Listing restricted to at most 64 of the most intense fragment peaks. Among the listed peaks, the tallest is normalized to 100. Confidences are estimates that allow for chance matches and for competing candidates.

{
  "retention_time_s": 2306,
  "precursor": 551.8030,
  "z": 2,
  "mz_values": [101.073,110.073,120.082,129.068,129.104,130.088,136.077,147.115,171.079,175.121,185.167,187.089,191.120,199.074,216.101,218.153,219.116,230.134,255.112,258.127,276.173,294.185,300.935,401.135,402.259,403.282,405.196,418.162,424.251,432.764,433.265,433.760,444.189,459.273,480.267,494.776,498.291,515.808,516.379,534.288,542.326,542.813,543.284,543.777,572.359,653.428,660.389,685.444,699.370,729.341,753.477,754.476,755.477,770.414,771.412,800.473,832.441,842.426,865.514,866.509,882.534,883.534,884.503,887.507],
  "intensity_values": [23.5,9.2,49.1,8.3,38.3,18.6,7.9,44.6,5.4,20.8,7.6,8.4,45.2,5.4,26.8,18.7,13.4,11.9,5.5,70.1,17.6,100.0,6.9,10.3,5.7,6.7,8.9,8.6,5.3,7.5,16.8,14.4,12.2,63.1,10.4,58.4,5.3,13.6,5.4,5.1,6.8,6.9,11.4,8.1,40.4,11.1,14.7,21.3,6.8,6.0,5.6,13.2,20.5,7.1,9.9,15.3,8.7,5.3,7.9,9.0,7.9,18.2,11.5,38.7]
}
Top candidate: TNSDLIGGAVR
Reliability: very high, 99%
Mods: none
Elemental formula: C45H79N15O17
Backbone bonds with an ion: 6 of 10
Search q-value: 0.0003
Residues whose order the peaks leave open: T1-N2, G7-V10
Peak annotations:
y1: 175.12
b2-NH3: 199.07
b2: 216.10
b4-NH3: 401.14
b4: 418.16
y5: 459.27
y6: 572.36
y7: 685.44
y8: 800.47
y9: 887.51

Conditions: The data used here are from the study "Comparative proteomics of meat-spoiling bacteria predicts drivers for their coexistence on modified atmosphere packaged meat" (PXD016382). Recorded for this sample: material: bacterial cells; medium: meat simulation medium; time: exponential growth phase. Digestion of the proteins employed trypsin. Spectra were acquired by HCD fragmentation; the instrument was Q Exactive HF-X.